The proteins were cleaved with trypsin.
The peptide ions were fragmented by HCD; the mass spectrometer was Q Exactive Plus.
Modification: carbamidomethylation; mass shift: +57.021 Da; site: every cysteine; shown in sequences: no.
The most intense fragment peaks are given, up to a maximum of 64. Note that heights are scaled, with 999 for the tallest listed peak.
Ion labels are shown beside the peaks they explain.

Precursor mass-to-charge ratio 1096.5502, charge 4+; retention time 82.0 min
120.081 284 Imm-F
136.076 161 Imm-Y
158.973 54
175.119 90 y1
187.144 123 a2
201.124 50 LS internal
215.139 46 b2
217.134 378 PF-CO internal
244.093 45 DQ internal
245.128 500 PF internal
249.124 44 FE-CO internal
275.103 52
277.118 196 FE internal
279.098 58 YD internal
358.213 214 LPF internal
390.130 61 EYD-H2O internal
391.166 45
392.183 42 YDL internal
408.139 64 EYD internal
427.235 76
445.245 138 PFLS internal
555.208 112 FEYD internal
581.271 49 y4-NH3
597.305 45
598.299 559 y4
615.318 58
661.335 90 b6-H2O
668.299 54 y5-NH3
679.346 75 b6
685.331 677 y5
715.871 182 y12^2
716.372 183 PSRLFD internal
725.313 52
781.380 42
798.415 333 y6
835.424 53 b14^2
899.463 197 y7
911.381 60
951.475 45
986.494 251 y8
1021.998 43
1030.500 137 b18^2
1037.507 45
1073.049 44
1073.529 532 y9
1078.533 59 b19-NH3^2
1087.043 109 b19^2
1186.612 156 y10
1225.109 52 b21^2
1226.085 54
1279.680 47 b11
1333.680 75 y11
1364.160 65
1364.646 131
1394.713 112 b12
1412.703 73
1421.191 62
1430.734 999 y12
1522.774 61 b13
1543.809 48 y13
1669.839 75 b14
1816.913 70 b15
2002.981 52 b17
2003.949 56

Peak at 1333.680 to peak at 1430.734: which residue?
It works out to 97.054, which fits proline (P) (residue mass 97.053).

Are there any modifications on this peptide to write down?
No, nothing to report.

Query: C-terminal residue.
Arginine, written R.

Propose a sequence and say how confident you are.
TLGPFYPSRLFDQFFGEGLFEYDLLPFLSSTISPYYR (firm)

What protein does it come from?
Alpha-crystallin A chain (CRYAA, P02470), residues 13 to 49.

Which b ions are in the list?
b2, b6, b11, b12, b13, b14, b15, b17, b18, b19 and b21.